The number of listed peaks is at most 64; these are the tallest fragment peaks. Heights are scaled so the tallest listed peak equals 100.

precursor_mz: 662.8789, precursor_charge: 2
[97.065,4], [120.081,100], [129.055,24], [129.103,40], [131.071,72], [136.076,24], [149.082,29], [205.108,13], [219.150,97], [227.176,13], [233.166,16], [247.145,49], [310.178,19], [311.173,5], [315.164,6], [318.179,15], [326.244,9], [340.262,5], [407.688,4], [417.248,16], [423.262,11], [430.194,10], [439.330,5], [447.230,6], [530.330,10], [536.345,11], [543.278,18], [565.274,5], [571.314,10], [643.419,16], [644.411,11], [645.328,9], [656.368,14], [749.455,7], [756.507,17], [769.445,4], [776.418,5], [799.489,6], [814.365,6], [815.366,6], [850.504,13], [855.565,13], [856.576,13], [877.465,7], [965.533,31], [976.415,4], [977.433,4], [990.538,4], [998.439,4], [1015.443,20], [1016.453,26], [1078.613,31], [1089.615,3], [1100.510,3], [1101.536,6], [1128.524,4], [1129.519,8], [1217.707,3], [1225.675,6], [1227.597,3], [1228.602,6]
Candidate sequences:
1. VFLDTNVLIYK | 99%
Formula: C64H101N13O17
Monoisotopic mass: 1323.7438 Da
Precursor error: -0.4 ppm
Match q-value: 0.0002
Source protein: Mitochondrial import inner membrane translocase subunit TIM44, putative (PF3D7_1125400, Q8IIA9)
Species: Plasmodium falciparum
Order taken from the database: N6-V7, Y10-K11
Peak assignments: 120.081 imm. F; 219.150 a2; 247.145 b2; 129.103 y1-H2O; 1078.613 y9; 965.533 y8; 136.076 imm. Y; 310.178 y2; 417.248 y7-NH3++; 850.504 y7; 227.176 LI internal; 423.262 y3; 536.345 y4; 430.194 DTNV internal; 326.244 VLI internal; 749.455 y6; 1225.675 y10; 315.164 TNV internal

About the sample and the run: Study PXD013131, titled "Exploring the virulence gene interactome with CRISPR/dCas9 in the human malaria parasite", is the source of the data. Sample origin: Plasmodium falciparum 3D7. Conditions of this sample: strain: 3D7. Peptides were generated by digestion with trypsin. MS2 spectra: HCD, acquired on Q Exactive HF-X.